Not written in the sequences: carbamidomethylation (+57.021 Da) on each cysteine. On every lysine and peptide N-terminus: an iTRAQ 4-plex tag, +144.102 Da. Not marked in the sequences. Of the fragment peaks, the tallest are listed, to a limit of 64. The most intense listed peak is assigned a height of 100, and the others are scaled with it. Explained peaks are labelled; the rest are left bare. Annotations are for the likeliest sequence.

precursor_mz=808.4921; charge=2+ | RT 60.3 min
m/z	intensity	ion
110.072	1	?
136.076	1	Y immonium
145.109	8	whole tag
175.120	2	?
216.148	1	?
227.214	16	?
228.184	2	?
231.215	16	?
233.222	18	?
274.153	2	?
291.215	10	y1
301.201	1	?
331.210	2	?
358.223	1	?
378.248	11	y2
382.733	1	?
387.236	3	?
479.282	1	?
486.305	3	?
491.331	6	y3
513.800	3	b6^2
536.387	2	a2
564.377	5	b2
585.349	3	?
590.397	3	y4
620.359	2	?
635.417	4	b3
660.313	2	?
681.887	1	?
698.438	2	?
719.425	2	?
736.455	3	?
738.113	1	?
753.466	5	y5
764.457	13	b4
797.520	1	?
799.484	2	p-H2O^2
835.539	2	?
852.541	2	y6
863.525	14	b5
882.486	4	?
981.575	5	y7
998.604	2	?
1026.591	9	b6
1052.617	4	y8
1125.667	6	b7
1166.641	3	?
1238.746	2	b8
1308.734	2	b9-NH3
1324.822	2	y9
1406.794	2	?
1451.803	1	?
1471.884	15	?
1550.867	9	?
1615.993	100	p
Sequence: FKAEVYVLSK (prob. 99%)
Theoretical neutral mass: 1614.9710 Da
Precursor error: -0.9 ppm
Intensity explained: 63%
Cleavages seen: 9 of 9
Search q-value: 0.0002
Observed mass: 1614.970 Da
Residues whose order the peaks leave open: none

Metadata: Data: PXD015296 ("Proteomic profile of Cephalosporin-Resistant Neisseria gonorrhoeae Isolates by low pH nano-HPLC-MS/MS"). Sample species: Neisseria gonorrhoeae. Conditions of this sample: material: cells; medium: GC agar; time: 20 h growth; extract: whole-cell lysate, tryptic peptides; itraq channels: reference strain ATCC 49226 (114) and three cephalosporin-resistant clinical isolates (115, 116, 117). Enzyme: trypsin. Mass spectrometer: Q Exactive.